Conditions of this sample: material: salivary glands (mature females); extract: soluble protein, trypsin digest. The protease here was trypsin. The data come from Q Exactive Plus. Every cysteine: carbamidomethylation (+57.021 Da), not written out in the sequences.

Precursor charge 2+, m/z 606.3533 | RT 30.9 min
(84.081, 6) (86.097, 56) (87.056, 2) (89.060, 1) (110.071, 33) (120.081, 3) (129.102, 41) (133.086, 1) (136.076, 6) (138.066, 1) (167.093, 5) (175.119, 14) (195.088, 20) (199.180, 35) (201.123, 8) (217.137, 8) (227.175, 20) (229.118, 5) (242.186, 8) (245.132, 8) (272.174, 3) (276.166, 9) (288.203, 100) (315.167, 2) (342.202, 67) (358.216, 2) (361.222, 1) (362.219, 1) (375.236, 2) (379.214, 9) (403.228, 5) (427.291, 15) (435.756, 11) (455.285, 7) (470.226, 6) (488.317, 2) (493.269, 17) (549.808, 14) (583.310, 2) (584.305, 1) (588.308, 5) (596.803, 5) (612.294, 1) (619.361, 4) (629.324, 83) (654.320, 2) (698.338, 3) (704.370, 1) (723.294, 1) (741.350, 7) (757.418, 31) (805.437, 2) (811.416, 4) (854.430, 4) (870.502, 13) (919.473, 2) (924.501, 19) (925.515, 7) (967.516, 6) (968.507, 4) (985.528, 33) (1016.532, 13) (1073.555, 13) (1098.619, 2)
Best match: ILDIKPEDLR (0.99)
Modifications: none | Calculated monoisotopic mass: 1210.6921 Da | Precursor mass error: -0.1 ppm | Matched intensity: 73% | Precursor neutral mass: 1210.692 Da | Order not fixed by the main ion series: P6-E7
Interpreted peaks: 288.203 (y2+), 629.324 (y5+), 342.202 (b3+), 86.097 (immonium L/I), 199.180 (a2+), 985.528 (y8+), 757.418 (y6+), 227.175 (b2+), 924.501 (b8+), 493.269 (y8++), 427.291 (a4+), 175.119 (y1+), 549.808 (y9++), 870.502 (y7+), 435.756 (y7++), 379.214 (y6++), 201.123 (int. LD-CO), 242.186 (int. IK), 455.285 (b4+), 84.081 (immonium K-NH3), 470.226 (int. KPED), 967.516 (y8-H2O+), 403.228 (y3+), 229.118 (int. LD), 968.507 (y8-NH3+), 1098.619 (y9+), 315.167 (y5++), 612.294 (y5-NH3+)